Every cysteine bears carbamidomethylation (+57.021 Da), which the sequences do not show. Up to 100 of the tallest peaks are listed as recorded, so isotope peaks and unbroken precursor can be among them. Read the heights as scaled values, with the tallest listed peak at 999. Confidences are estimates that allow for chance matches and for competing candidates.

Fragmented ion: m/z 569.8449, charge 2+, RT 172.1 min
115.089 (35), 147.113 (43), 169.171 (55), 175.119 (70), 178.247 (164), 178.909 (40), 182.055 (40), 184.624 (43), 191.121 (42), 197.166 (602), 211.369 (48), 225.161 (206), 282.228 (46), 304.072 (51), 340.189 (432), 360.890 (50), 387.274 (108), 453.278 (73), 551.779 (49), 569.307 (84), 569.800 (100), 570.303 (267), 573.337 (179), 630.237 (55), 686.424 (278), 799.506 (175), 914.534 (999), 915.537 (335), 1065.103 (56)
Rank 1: [Delta:H(2)C(2)]-VVDILADVLR 0.85; alternatively something unlisted 0.15
Mods: an acetaldehyde adduct on the N-terminus
Explained intensity: 73%
Bonds covered: 6 of 9
From protein: Cytochrome b-c1 complex subunit 1, mitochondrial (ucr-1, P98080)
Observed mass: 1137.675 Da
Labelled peaks:
m/z 175.119: y1
m/z 387.274: y3
m/z 573.337: y5
m/z 686.424: y6
m/z 799.506: y7
m/z 914.534: y8
m/z 225.161: b2
m/z 340.189: b3
m/z 453.278: b4
m/z 197.166: a2
m/z 915.537: y8+i

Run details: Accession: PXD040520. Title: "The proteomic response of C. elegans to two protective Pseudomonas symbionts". Sample organism: Caenorhabditis elegans. Experimental condition: material: whole body; genotype: wild type; treatment: Pseudomonas lurida MYb11; time: 12 h post L4 (young adult); medium: peptone-free medium plates. Proteolysis: trypsin. Instrument and fragmentation method: Orbitrap Fusion Lumos, HCD.